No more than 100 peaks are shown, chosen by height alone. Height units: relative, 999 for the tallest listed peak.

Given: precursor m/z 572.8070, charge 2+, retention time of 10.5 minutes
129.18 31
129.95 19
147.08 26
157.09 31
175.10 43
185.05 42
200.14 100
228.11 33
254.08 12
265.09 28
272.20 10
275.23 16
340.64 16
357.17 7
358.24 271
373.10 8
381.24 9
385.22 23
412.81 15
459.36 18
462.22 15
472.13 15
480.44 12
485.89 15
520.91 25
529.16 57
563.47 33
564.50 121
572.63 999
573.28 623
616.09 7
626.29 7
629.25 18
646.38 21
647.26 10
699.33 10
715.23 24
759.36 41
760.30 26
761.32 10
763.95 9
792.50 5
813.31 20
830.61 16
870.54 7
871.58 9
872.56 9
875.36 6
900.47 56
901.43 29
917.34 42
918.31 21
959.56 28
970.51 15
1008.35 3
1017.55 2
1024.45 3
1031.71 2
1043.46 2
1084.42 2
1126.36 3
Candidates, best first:
* NLSDGEVRVR [99%]
Mods: none | Precursor error: -0.2 ppm | Matched intensity: 24% | Bonds covered: 4 of 9
Assigned peaks: y1-H2O 157.09 | y1 175.10 | a2 200.14 | b2 228.11 | y6 2+ 358.24 | y4 529.16 | p-H2O 2+ 563.47 | b6 616.09 | y7-NH3 813.31 | y8-NH3 900.47 | y8-NH3 iso1 901.43 | y8 917.34 | y8 iso1 918.31 | b9 970.51

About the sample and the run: Proteolysis was carried out with trypsin. The instrument in this experiment was Orbitrap Fusion; ions were fragmented by HCD. Fragments were measured at unit resolution, so match them within 0.5 m/z.